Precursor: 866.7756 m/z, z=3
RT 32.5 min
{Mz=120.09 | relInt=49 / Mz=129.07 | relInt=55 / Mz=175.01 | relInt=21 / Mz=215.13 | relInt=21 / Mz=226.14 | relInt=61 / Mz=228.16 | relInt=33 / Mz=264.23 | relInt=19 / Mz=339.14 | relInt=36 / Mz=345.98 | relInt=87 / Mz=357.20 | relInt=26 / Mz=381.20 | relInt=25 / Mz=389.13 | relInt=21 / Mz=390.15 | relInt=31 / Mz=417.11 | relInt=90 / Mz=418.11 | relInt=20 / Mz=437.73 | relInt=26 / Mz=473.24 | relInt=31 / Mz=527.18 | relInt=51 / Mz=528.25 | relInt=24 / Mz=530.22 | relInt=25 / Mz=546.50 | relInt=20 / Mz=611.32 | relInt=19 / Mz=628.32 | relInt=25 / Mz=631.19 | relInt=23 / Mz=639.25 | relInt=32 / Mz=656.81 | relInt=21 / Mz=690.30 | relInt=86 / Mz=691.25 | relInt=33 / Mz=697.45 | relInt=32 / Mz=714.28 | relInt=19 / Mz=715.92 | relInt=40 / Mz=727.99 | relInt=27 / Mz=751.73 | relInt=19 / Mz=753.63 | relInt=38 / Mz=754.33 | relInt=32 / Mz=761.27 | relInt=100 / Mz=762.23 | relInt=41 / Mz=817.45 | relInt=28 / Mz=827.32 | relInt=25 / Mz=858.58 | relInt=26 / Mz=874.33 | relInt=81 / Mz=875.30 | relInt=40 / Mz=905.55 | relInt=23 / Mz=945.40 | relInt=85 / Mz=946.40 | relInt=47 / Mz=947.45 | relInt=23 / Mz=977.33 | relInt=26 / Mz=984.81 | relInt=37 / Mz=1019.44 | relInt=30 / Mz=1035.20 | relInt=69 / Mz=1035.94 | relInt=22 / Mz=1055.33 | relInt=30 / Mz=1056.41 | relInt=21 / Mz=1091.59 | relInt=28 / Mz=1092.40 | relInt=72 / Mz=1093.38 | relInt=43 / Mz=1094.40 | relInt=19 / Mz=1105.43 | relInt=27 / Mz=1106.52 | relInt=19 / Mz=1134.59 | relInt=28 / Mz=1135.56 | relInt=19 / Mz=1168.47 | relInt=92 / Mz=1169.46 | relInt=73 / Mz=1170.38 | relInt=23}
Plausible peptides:
- [-17.0265]-QYAALTGTHELPQLFALAYHQSR	secure
Modified residues: cyclisation to pyroglutamate on the N-terminus | Calculated mass: 2597.3027 Da | Precursor mass error: +0.9 ppm | Explained intensity: 72% | Backbone bonds with an ion: 16 of 22 | Species: Drosophila melanogaster | Measured neutral mass: 2597.305 Da
Labelled peaks:
120.09 → immonium F
175.01 → y1
264.23 → y4²⁺
345.98 → b3
381.20 → y6²⁺
389.13 → a4
390.15 → y3
417.11 → b4
418.11 → b4 isotope
437.73 → y7²⁺
473.24 → y8²⁺
527.18 → y4
530.22 → b5
631.19 → b6
656.81 → y17³⁺
690.30 → y5
691.25 → y5 isotope
697.45 → b13²⁺
715.92 → y12²⁺
727.99 → y19³⁺
751.73 → y20³⁺
753.63 → b14²⁺
761.27 → y6
762.23 → y6 isotope
827.32 → b15²⁺
874.33 → y7
875.30 → y7 isotope
905.55 → y15²⁺
945.40 → y8
946.40 → y8 isotope
984.81 → y17²⁺
1035.20 → y18²⁺
1055.33 → b10
1056.41 → b10 isotope
1091.59 → y19²⁺
1092.40 → y9
1093.38 → y9 isotope
1105.43 → b20²⁺
1168.47 → b11
1169.46 → b11 isotope

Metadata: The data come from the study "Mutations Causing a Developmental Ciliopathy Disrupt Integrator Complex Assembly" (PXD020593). Species listed for the study: Drosophila melanogaster and Homo sapiens. Conditions of this sample: strain: S2. The peptides come from proteins digested with trypsin. The peptides were measured on Orbitrap Fusion. Fragment tolerance: 0.5 m/z.